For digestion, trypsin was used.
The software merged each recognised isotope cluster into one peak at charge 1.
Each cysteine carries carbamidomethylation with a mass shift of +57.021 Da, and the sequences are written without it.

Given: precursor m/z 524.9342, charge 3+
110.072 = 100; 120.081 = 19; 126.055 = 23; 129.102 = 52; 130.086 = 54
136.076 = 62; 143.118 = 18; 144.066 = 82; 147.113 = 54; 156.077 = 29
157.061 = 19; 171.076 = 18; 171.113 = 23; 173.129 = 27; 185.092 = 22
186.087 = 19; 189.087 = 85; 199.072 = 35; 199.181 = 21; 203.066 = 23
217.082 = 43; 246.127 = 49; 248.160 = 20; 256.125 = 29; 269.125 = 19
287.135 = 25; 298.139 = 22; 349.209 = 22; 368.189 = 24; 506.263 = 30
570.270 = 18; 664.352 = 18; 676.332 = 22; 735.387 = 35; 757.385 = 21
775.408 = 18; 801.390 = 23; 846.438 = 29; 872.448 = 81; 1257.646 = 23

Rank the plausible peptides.
DTVANTVHATVDTTK
Confidence: 99%
Lower-ranked matches: none in contention

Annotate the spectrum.
Imm-H: 110.072
y1-H2O: 129.102
y1-NH3: 130.086
int(VA-CO): 143.118
y1: 147.113
int(VA): 171.113
int(AN): 186.087
a2: 189.087
b2-H2O: 199.072
b2: 217.082
y2: 248.160
int(ANT-H2O): 269.125
int(ANT): 287.135
b3-H2O: 298.139
y3: 349.209
y6: 664.352
y7: 735.387
y8: 872.448
y12: 1257.646

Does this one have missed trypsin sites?
No site was missed.

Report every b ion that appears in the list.
b2.

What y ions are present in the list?
y1, y2, y3, y6, y7, y8 and y12.

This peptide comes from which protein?
SFRICE_000701 (SFRICE_000701, A0A2H1VSN4, Spodoptera frugiperda), residues 249 to 263 (shared; other genes: 1).